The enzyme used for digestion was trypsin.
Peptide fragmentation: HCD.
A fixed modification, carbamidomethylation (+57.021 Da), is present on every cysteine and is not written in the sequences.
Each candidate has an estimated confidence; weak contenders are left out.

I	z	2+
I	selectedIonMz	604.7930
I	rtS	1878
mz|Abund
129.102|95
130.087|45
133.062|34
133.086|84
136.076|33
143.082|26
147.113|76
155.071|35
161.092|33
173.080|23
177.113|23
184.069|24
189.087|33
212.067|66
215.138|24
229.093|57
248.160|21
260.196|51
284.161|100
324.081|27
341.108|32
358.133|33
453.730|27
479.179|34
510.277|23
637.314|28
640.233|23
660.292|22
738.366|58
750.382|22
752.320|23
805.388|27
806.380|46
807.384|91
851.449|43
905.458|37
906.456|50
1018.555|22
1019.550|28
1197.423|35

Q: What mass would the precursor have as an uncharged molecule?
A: In daltons, 1207.571, from (m/z − 1.00728) × 2.

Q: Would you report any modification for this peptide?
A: No, none to report.

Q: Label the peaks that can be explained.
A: 129.102 = y1-H2O, 130.087 = y1-NH3, 147.113 = y1, 212.067 = b2-NH3, 229.093 = b2, 260.196 = y2, 341.108 = b3-NH3, 358.133 = b3, 479.179 = TDFD internal, 637.314 = y5, 738.366 = y6, 851.449 = y7

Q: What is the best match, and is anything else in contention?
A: NNELTDFDIK - near certain

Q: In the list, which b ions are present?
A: b2 and b3.

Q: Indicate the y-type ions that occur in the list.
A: y1, y2, y5, y6 and y7.